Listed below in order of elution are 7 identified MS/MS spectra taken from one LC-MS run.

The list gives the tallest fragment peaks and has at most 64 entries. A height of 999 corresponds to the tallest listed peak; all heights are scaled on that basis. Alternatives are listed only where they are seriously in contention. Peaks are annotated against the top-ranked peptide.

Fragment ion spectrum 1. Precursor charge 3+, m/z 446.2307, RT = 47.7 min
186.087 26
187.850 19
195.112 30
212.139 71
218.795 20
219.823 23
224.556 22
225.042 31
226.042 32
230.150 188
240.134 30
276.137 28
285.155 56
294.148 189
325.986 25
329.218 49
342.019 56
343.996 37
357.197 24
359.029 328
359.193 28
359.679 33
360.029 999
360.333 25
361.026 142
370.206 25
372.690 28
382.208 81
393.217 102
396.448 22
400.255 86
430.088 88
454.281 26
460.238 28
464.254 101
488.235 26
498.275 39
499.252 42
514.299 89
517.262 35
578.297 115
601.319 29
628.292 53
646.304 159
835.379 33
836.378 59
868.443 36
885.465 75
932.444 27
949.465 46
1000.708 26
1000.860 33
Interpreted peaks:
294.148  y2
393.217  y3
464.254  y4
578.297  y5
949.465  y8
517.262  b5
646.304  b6
230.150  y2-CH4SO
276.137  y2-H2O
329.218  y3-CH4SO
400.255  y4-CH4SO
514.299  y5-CH4SO
885.465  y8-CH4SO
932.444  y8-NH3
370.206  b4-H2O
499.252  b5-H2O
628.292  b6-H2O
285.155  NAV internal
359.193  TKE internal
488.235  TKEE internal
Candidate: SATKEEINAVM[Oxidation]K (99%)
Modified residues: oxidation on M11
Molecular formula: C55H97N15O21S
Bond coverage: 7 of 11
Neutral mass: 1335.670 Da

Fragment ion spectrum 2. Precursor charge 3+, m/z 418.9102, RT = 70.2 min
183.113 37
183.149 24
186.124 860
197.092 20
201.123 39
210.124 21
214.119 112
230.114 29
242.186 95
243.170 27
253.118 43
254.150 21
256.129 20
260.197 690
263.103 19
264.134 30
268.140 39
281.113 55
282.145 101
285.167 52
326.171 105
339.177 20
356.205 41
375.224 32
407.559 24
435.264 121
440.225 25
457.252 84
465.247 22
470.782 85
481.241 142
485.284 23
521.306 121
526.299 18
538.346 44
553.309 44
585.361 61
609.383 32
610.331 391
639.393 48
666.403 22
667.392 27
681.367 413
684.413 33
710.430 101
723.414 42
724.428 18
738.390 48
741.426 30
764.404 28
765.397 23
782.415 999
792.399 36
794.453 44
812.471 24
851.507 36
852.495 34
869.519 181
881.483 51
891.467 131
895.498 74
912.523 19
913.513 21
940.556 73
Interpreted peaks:
260.197  y2
375.224  y3
585.361  y5
869.519  y8
435.264  y8^2
940.556  y9
470.782  y9^2
521.306  y10^2
214.119  b2
242.186  y2-H2O
243.170  y2-NH3
851.507  y8-H2O
852.495  y8-NH3
197.092  b2-NH3
186.124  a2
230.114  TAG internal
285.167  GAR internal
326.171  PID internal
356.205  AGAR internal
Candidate: NVTAGARPIDLK (99%)
Modified residues: none
Molecular formula: C54H95N17O17
Bond coverage: 6 of 11
Neutral mass: 1253.709 Da

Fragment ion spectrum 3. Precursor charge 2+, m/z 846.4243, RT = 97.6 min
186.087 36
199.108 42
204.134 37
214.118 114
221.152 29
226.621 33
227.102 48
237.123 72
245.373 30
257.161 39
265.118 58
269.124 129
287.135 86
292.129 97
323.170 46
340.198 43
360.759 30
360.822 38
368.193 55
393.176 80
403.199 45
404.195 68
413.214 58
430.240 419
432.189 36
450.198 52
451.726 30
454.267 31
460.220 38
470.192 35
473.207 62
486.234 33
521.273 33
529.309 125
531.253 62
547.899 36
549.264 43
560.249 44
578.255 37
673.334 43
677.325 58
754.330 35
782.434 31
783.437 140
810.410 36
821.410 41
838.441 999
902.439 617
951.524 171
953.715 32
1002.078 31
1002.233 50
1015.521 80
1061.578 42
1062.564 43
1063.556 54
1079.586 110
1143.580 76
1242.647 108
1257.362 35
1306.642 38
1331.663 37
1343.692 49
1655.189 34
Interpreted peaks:
430.240  y4
529.309  y5
902.439  y8
451.726  y8^2
1015.521  y9
1143.580  y10
1306.642  y11
214.118  b3
549.264  b6
677.325  b7
413.214  y4-NH3
838.441  y8-CH4SO
951.524  y9-CH4SO
1079.586  y10-CH4SO
1242.647  y11-CH4SO
1343.692  y12-CH4SO
368.193  b5-H2O
531.253  b6-H2O
521.273  a6
186.087  GGA internal
287.135  GGAT internal
393.176  TYQ internal
473.207  PM[Oxidation]EV internal
486.234  QIPM[Oxidation] internal
Candidate: VGGATYQIPM[Oxidation]EVPASR (90%)
Modified residues: oxidation on M10
Molecular formula: C73H118N20O24S
Bond coverage: 7 of 15
Neutral mass: 1690.834 Da

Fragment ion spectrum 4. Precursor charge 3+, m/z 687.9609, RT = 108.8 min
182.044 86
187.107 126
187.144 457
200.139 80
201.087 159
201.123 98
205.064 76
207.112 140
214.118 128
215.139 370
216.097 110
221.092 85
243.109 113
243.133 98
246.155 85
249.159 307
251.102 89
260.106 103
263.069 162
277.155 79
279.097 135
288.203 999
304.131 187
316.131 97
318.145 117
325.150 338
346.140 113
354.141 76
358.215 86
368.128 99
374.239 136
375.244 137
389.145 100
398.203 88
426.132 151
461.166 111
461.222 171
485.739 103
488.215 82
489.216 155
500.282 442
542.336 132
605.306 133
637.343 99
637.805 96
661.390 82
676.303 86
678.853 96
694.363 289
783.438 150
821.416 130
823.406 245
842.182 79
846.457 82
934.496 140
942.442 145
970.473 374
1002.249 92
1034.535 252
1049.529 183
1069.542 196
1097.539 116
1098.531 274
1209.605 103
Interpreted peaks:
288.203  y2
500.282  y4
637.343  y5
694.363  y6
823.406  y7
970.473  y8
485.739  y8^2
1069.542  y9
201.087  b2
1209.605  y11-CH4SO
346.140  b3-H2O
461.166  b4-H2O
304.131  GM[Oxidation]V internal
368.128  M[Oxidation]YG internal
426.132  YDM[Oxidation] internal
Candidate: EAYDM[Oxidation]YGM[Oxidation]VFEGHPDLR (99%)
Modified residues: oxidation on M5 and oxidation on M8
Molecular formula: C90H128N22O30S2
Bond coverage: 8 of 16
Neutral mass: 2060.861 Da

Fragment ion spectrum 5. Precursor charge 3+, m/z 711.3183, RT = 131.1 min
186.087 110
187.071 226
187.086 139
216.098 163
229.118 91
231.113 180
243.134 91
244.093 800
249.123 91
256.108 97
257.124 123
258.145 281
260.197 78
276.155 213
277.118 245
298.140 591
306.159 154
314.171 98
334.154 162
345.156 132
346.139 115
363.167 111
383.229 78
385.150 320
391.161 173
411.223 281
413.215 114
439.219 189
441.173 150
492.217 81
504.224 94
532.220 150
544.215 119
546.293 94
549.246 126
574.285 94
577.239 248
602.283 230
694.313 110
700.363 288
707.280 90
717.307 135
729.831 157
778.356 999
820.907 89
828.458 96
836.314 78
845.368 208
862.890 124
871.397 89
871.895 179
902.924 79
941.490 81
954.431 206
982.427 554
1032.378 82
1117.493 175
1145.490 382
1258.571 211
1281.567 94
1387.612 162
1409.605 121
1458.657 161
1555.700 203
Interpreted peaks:
276.155  y2
439.219  y3
602.283  y4
717.307  y5
845.368  y6
982.427  y7
1145.490  y8
1258.571  y9
1387.612  y10
694.313  y10^2
1458.657  y11
729.831  y11^2
1555.700  y12
778.356  y12^2
871.397  y13^2
244.093  b3
391.161  b4
577.239  b5
258.145  y2-H2O
862.890  y13-NH3^2
216.098  a3
363.167  a4
549.246  a5
187.071  GE internal
243.134  EL internal
249.123  EF-CO internal
277.118  EF internal
298.140  PAE internal
306.159  FW-CO internal
314.171  AEL internal
334.154  FW internal
411.223  PAEL internal
544.215  YHQD internal
574.285  PAELY internal
871.895  y13^2 13C
Candidate: GGEFWPAELYHQDYYEK (99%)
Modified residues: none
Molecular formula: C101H130N22O30
Bond coverage: 13 of 16
Neutral mass: 2130.933 Da

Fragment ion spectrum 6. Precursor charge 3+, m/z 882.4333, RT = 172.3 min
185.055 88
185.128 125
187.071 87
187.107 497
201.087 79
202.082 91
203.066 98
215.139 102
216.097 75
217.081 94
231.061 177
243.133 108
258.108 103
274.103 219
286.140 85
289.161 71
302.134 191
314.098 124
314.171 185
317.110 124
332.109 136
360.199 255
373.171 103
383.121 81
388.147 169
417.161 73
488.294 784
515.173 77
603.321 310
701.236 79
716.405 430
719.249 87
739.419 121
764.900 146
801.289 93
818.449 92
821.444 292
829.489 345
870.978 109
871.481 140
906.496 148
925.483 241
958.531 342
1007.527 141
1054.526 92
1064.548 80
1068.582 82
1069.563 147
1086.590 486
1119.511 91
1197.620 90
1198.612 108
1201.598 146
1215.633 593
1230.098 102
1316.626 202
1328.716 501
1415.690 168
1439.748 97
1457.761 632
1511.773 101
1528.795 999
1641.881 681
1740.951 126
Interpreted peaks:
289.161  y2
360.199  y3
488.294  y4
603.321  y5
716.405  y6
829.489  y7
958.531  y8
1086.590  y9
1215.633  y10
1328.716  y11
1457.761  y12
1528.795  y13
764.900  y13^2
1641.881  y14
821.444  y14^2
1740.951  y15
870.978  y15^2
906.496  y16^2
1007.527  y18^2
1064.548  y19^2
1230.098  y22^2
187.107  b2
302.134  b3
417.161  b4
1068.582  y9-H2O
1069.563  y9-NH3
1197.620  y10-H2O
1198.612  y10-NH3
1439.748  y12-H2O
1511.773  y13-NH3
185.055  SD-H2O internal
185.128  LA internal
187.071  DA internal
201.087  AE internal
202.082  NS internal
203.066  SD internal
215.139  EL-CO internal
216.097  TN internal
217.081  DT internal
231.061  DD internal
243.133  EL internal
258.108  EQ internal
274.103  SDA internal
286.140  DAV internal
314.098  DDT-H2O internal
314.171  LAE internal
317.110  NSD internal
332.109  DDT internal
373.171  SDAV internal
388.147  NSDA internal
871.481  y15^2 13C
Candidate: SVDDTNSDAVLAELEQEILDKANR (99%)
Modified residues: none
Molecular formula: C109H181N31O45
Bond coverage: 20 of 23
Neutral mass: 2644.278 Da
Probably co-isolated: GPTGTAGEIGFMIVDFEGESVHAGIR (3+), giving y7 739.419, y9 925.483, y10 1054.526, b12 1119.511, y11 1201.598, y12 1316.626, y13 1415.690

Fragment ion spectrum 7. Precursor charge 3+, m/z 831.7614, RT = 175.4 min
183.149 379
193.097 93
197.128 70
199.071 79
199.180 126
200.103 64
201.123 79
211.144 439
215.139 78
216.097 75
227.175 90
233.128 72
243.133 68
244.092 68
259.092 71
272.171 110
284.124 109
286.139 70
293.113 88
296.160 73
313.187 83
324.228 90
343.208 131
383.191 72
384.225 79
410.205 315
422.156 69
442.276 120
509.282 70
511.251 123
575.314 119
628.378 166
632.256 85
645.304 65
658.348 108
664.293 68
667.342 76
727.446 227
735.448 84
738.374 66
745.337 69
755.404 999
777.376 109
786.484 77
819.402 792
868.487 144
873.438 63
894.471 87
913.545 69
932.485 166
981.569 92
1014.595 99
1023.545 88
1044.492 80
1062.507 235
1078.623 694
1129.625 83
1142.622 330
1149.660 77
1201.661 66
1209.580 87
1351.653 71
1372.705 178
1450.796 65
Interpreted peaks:
575.314  y5
819.402  y7
410.205  y7^2
932.485  y8
1142.622  y10
227.175  b2
777.376  b7
1062.507  b10
1209.580  b11
1351.653  b13
658.348  y6-CH4SO
755.404  y7-CH4SO
868.487  y8-CH4SO
981.569  y9-CH4SO
1078.623  y10-CH4SO
1149.660  y11-CH4SO
873.438  b8-NH3
1044.492  b10-H2O
199.180  a2
286.139  IDG internal
324.228  PLL internal
Candidate: LLGYNTDIDGFAAPLLPM[Oxidation]AESIR (90%)
Modified residues: oxidation on M18
Molecular formula: C112H177N27O35S
Bond coverage: 8 of 22
Neutral mass: 2492.262 Da

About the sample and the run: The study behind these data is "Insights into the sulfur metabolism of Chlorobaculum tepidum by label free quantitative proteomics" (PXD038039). Sample source (organism): Chlorobaculum tepidum TLS. Sample conditions: material: whole cell lysate; time: 20 hours post incubation. Enzyme used for proteolysis: trypsin. How were the ions fragmented? By HCD.